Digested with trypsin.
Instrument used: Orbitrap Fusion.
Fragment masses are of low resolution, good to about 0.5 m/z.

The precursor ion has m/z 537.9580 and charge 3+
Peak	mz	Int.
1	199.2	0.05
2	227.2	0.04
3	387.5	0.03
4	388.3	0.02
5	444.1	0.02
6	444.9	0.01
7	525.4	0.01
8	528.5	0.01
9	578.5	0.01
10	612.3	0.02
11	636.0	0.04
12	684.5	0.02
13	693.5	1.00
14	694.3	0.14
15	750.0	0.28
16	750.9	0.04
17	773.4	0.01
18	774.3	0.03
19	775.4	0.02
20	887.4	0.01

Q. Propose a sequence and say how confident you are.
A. ILDDSTLEISGHAIK
Chance of being right: 0.99

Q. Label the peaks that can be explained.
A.
- a2, 199.2
- b2, 227.2
- b8++, 444.1
- y12++, 636.0
- y13++, 693.5
- y14++, 750.0
- b8, 887.4

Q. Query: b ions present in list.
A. b2 and b8.

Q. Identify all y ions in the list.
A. y12, y13 and y14.

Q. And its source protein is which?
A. Glyceraldehyde-3-phosphate dehydrogenase (KP509_13G026600, A0A8T2TGG8), residues 155 to 169.